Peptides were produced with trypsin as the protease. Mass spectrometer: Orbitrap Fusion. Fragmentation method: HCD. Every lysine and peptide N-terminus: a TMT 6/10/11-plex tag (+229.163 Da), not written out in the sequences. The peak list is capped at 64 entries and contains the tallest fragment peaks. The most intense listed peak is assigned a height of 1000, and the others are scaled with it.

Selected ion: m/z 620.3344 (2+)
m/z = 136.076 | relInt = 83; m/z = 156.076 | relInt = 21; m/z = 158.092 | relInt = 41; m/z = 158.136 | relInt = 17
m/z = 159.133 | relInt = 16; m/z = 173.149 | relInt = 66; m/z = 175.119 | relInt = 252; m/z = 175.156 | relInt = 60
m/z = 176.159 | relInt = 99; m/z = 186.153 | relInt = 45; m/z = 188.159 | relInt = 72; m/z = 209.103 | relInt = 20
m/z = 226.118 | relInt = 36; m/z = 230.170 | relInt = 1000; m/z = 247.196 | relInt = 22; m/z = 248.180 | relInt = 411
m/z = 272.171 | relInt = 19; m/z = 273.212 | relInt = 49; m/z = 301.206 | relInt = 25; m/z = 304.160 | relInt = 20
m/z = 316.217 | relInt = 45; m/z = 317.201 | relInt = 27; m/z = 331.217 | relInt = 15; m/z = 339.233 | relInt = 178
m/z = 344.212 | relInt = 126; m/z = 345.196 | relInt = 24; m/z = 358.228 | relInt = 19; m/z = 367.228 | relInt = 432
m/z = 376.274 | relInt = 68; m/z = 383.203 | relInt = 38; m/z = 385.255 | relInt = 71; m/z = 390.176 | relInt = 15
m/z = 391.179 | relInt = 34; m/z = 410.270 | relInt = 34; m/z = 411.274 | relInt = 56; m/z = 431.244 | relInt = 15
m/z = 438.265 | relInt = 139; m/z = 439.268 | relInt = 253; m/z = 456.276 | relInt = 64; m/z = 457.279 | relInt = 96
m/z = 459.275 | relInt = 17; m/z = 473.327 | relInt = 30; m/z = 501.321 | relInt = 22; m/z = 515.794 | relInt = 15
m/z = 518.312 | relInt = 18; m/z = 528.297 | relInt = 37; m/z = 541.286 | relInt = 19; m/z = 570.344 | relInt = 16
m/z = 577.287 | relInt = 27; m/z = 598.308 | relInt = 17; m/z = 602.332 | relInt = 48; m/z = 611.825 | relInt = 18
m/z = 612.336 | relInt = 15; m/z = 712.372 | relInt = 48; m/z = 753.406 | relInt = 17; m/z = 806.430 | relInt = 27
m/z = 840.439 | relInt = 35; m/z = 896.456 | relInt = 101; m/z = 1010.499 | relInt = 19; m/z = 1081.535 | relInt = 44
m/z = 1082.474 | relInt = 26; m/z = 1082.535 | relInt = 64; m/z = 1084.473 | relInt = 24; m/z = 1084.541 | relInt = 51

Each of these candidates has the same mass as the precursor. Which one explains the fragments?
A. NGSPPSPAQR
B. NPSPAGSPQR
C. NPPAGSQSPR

Which one? B, NPSPAGSPQR.

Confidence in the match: 95%
Fragment assignments: 158.092 [y1-NH3], 175.119 [y1], 230.170 [whole tag], 316.217 [a1], 344.212 [b1], 383.203 [y3-NH3], 528.297 [b3], 611.825 [precursor-NH3^2], 712.372 [y7], 753.406 [b6], 840.439 [b7], 896.456 [y9]